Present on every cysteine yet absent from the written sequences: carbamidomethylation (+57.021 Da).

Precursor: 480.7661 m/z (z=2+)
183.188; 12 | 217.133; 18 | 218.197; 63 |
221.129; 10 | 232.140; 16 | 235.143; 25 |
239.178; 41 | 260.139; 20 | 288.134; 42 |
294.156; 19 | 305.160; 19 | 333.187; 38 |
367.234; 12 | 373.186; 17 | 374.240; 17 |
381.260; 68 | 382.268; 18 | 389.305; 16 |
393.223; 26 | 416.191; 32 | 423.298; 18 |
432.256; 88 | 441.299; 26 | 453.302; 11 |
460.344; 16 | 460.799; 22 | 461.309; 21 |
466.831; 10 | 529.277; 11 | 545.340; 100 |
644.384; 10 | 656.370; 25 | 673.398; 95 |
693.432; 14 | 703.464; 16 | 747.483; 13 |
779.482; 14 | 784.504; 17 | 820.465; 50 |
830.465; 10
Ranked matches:
1. (carb)-PFQLVTGR (99%)
PTMs: carbamylation on the N-terminus; Molecular formula: C43H69N13O12; Calculated mass: 959.5189 Da; Explained intensity: 46%; Taxon: Homo sapiens; Observed mass: 959.518 Da; Stretches of unproven order: G7-R8
Identified fragments:
545.340,y5
673.398,y6
432.256,y4
820.465,y7
288.134,b2
333.187,y3
416.191,b3
656.370,y6-NH3
260.139,a2
232.140,y2
529.277,b4

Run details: In terms of species, the sample is from Homo sapiens. The sample: strain: BT-474; material: cultured breast cancer cells; extract: full proteome, hydrophilic strong anion exchange fractionation; fraction: 2. Digestion protease: trypsin. Fragmentation was carried out by HCD.